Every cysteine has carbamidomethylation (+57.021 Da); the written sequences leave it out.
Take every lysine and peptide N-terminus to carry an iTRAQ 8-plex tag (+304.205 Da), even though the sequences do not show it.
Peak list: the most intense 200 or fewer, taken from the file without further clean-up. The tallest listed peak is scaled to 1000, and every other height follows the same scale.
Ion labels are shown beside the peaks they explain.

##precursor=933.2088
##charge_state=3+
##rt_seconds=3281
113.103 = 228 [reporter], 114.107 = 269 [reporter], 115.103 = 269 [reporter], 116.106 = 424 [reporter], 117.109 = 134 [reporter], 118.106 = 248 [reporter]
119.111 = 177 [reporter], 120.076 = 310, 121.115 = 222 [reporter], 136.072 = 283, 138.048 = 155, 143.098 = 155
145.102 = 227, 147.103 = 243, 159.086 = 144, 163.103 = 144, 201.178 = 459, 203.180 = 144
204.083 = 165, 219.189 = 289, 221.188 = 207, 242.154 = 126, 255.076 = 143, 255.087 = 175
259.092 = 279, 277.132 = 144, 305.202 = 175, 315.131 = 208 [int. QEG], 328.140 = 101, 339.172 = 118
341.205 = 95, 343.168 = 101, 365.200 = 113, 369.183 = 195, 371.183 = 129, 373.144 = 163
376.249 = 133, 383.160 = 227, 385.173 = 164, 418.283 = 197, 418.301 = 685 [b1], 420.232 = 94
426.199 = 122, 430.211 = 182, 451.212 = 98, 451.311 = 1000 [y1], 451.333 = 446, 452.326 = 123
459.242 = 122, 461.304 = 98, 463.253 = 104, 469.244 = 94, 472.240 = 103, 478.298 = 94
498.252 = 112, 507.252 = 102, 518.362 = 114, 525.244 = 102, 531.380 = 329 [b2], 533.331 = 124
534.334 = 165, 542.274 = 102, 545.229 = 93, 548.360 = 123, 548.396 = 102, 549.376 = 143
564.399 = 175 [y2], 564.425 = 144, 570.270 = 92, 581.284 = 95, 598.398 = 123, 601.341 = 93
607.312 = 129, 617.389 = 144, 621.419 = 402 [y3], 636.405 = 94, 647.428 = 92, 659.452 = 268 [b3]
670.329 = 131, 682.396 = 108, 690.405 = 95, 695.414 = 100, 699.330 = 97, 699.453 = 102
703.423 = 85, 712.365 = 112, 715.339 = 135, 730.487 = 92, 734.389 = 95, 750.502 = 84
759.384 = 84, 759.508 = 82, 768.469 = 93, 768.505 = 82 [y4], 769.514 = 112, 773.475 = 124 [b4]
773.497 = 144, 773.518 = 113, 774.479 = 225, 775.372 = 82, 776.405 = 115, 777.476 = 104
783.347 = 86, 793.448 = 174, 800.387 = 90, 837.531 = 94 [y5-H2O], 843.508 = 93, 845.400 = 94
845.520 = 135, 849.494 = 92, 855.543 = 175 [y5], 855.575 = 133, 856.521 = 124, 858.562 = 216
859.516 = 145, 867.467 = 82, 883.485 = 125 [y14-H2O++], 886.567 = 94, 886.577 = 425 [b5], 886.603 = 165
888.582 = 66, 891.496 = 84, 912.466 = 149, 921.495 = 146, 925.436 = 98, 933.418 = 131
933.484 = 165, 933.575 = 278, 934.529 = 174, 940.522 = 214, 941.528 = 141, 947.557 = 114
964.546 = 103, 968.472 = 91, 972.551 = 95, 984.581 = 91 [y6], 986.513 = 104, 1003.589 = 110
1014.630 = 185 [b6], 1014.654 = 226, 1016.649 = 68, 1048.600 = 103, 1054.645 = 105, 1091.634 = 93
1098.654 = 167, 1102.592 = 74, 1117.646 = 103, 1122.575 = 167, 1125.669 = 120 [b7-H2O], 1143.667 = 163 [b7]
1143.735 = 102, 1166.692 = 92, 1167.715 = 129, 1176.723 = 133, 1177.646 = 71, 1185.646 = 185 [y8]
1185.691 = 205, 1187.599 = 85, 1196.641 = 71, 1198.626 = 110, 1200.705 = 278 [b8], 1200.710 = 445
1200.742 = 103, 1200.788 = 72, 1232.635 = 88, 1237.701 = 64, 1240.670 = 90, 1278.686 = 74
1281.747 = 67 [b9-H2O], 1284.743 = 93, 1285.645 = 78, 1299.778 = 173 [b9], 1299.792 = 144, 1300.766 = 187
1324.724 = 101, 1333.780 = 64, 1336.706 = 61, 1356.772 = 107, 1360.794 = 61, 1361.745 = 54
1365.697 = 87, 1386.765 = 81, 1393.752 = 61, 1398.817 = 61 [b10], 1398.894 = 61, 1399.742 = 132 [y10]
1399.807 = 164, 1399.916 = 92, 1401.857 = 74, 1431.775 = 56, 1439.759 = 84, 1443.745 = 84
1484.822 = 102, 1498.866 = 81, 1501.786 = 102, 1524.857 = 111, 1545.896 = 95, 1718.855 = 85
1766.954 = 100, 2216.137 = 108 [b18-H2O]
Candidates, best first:
- ILQNIQEGVVDVSNESFGIK (confidence 99%)
Theoretical neutral mass: 2796.5483 Da; Mass error: +20.1 ppm; Backbone bonds with an ion: 17 of 19; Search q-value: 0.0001; Protein match: Ras-related protein RABB1b (Ahy_A03g015146, A0A445DZL2); Measured neutral mass: 2796.605 Da; Order taken from the database: D11-V12, S13-N14

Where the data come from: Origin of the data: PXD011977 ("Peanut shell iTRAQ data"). Species of origin: Arachis hypogaea. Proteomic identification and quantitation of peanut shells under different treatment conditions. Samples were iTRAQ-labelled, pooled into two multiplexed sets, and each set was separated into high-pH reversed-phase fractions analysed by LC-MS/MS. The sample was digested using trypsin. Spectrometer: TripleTOF 5600.